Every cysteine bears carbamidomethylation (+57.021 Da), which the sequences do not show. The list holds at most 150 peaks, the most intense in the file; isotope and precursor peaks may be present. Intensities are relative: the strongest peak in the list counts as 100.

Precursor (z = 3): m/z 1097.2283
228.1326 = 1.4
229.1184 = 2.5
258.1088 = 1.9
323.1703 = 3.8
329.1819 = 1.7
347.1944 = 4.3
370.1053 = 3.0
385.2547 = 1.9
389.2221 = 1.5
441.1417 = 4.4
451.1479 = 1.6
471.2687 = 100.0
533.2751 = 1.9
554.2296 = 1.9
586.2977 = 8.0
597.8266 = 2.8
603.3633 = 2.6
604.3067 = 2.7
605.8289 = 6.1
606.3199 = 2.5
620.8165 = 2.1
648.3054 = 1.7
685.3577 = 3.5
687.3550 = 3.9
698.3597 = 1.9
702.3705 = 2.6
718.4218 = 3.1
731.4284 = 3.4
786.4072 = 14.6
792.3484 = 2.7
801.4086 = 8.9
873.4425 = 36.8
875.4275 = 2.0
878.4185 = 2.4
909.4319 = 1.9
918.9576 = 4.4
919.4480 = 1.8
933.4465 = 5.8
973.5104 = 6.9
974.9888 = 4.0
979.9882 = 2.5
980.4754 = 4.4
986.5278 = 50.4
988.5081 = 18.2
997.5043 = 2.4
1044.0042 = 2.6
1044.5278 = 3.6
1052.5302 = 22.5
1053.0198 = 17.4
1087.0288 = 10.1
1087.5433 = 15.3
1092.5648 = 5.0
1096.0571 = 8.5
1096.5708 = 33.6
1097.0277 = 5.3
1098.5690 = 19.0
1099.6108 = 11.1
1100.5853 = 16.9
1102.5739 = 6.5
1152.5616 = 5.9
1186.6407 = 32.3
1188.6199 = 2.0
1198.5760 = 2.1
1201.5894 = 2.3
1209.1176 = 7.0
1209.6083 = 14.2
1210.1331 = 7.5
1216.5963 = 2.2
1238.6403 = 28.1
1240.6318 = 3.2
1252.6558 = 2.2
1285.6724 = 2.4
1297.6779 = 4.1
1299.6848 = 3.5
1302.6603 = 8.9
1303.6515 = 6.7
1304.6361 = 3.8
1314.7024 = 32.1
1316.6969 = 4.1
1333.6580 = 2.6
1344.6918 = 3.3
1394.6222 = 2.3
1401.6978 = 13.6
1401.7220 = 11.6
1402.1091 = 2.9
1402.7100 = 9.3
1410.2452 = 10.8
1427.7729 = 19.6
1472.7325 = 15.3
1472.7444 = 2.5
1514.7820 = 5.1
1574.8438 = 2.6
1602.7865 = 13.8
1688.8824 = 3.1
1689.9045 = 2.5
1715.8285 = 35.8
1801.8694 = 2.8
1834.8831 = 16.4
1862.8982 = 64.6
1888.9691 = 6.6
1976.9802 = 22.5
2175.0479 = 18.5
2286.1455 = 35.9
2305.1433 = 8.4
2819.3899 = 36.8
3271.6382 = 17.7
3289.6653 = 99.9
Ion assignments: internal IQS 329.1819, y4 471.2687, y5 586.2977, b5 603.3633, y6 685.3577, b6 731.4284, y7 786.4072, b13^2 801.4086, y8 873.4425, b8 973.5104, b16-17^2 979.9882, y9 986.5278, b16^2 988.5081, b17-17^2 1044.0042, b17^2 1052.5302, b18-18^2 1087.0288, b18-17^2 1087.5433, y10 1099.6108, b19^2 1152.5616, y11 1186.6407, b20^2 1209.1176, b10 1238.6403, b21^2 1252.6558, y12-17 1297.6779, y12 1314.7024, b11 1401.6978, b11 13C 1402.7100, y13 1427.7729, b12 1472.7444, y14 1574.8438, y15 1688.8824, b14 1715.8285, b15 1862.8982, y17 1888.9691, b19-18 2286.1455, b24 2819.3899, prec 3289.6653
Sequence: RVTVFQQNQHYAENFIQSIISTVDPAQR (prob. 0.99)
Mods: none; Chemical formula: C145H225N43O45; Matched intensity: 64%; Backbone bonds with an ion: 18 of 27; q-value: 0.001; Protein: Phosphoglucomutase-1 (pgm1, Q7SXW7); Protein positions: 25-52; Observed mass: 3288.663 Da

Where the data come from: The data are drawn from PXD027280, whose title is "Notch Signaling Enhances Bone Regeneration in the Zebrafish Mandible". organism=Danio rerio. The study asks how Notch signaling affects bone regeneration after mandibular injury in zebrafish, using pharmacological Notch inhibition and conditional transgenic Notch stimulation. Proteomics of the regenerating mandible tissue was used to examine how Notch shapes the metabolic landscape of the callus. Sample details: material: regenerating mandible tissue. Proteins were cut into peptides with trypsin. Measurements were performed with Q Exactive HF as the instrument. Where isotope peaks gave a fragment's charge, it was converted to its singly charged m/z.